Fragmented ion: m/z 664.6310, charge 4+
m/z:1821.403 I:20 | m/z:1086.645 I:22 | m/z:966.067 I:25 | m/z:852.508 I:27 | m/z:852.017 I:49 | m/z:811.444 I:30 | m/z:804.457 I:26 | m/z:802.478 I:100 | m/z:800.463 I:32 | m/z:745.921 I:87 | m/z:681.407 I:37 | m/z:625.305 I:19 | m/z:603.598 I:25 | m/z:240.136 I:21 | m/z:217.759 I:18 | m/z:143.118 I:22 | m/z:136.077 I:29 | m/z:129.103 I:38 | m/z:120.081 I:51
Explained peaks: y12²⁺ (681.407), y13²⁺ (745.921), y14²⁺ (802.478), y15²⁺ (852.017), y19²⁺ (1086.645), b3-H2O (240.136)
Ranked matches:
  VSAPELEVQVLEVSRPVEGIIVHR: 0.60

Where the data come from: Conditions of this sample: material: cells; genotype: wild type; treatment: electron donor: methanol; dose: 20 mM; medium: sulfate basal medium with cobalt and vitamin B12; time: mid-exponential phase. Proteins were proteolysed with trypsin. Acquisition: HCD on Orbitrap Exploris 480.